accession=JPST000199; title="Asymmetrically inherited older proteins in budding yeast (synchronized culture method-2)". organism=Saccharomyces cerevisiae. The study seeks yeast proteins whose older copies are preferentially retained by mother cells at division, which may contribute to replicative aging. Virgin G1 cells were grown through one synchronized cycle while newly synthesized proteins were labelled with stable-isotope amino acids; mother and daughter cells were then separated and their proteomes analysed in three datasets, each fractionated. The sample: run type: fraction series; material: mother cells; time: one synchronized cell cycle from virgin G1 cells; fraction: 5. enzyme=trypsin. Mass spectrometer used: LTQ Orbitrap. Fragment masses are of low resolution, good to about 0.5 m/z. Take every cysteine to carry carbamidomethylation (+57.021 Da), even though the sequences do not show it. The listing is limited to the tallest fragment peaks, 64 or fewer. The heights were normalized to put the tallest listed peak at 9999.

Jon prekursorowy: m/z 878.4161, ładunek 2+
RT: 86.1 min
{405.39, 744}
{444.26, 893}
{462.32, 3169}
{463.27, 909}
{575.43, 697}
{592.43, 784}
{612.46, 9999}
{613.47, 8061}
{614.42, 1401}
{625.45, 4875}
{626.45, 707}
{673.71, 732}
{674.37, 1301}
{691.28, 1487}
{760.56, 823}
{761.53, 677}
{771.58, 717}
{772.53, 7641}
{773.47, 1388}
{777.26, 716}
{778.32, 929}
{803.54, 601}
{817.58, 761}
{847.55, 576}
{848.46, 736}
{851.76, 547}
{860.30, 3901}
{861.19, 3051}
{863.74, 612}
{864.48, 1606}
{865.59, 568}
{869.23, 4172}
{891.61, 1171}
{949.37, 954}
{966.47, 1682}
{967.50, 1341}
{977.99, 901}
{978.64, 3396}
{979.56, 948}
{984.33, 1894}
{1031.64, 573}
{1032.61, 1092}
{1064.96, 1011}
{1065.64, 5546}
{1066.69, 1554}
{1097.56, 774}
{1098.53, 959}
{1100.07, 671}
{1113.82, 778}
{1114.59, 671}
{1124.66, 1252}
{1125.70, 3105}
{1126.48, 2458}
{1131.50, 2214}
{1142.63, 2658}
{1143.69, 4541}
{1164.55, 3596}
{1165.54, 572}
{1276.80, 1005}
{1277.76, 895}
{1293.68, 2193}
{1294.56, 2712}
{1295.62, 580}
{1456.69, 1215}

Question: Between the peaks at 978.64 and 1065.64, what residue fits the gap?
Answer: The observed gap, 87.00, agrees with the residue mass of serine (S), 87.03.

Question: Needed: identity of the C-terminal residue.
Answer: Arginine [R].

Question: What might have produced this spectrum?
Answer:
  NANYEVSSLFYGTER[+6.0201] - 99%

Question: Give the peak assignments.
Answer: 1065.64 y9 | 869.23 precursor-H2O++ | 1164.55 y10 | 978.64 y8 | 1125.70 b10 | 1293.68 y11 | 1066.69 y9 iso1 | 691.28 b6 | 674.37 b6-NH3 | 1456.69 y12 | 891.61 y7 | 1276.80 y11-NH3 | 979.56 y8 iso1 | 778.32 b7 or y6 | 1277.76 y11-NH3 iso1 | 760.56 y6-H2O or b7-H2O | 592.43 b5 | 1097.56 a10 | 848.46 b8-NH3 | 575.43 b5-NH3 | 847.55 b8-H2O | 1165.54 y10 iso1

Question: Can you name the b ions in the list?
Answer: b5, b6 and b10.

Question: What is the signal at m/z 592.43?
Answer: The peak at m/z 592.43 belongs to b5, i.e. the first 5 residues (NANYE), charge 1+.

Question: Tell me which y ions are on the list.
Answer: y7, y8, y9, y10, y11 and y12.

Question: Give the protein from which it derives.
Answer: Protein PAM1 (PAM1, P37304), residues 39 to 53.